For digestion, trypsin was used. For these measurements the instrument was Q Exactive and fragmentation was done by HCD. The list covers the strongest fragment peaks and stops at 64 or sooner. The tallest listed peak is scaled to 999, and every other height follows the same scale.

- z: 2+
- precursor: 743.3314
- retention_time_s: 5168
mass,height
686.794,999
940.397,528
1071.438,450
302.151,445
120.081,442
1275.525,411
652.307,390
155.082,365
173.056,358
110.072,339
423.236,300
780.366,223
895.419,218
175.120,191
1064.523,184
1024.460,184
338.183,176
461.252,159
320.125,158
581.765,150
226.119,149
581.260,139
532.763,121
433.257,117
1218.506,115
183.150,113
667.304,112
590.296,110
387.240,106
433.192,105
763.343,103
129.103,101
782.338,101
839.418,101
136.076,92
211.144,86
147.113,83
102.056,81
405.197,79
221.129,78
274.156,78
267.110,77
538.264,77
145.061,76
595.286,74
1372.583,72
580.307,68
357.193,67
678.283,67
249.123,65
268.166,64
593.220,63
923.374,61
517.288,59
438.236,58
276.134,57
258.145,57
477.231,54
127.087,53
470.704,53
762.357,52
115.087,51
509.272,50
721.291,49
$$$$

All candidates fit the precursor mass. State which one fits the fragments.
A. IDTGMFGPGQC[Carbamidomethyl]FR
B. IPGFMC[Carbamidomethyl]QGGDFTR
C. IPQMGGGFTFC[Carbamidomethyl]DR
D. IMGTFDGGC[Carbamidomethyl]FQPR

B
b and y ions that find a matching peak: 4 for A, 15 for B, 5 for C and 4 for D.

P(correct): 99%
Peaks accounted for:
120.081 imm(F)
127.087 PG-CO internal
145.061 GD-CO internal
155.082 PG internal
173.056 GD internal
175.120 y1
183.150 a2
211.144 b2
221.129 FT-CO internal
249.123 FT internal
268.166 b3
302.151 PGF internal
320.125 GDF internal
423.236 y3
433.192 PGFM internal
470.704 y8 2+
538.264 y4
593.220 PGFMC[Carbamidomethyl] internal
595.286 y5
652.307 y6
678.283 y12-NH3 2+
686.794 y12 2+
762.357 y7-H2O
763.343 y7-NH3
780.366 y7
923.374 y8-NH3
940.397 y8
1071.438 y9
1218.506 y10
1275.525 y11
1372.583 y12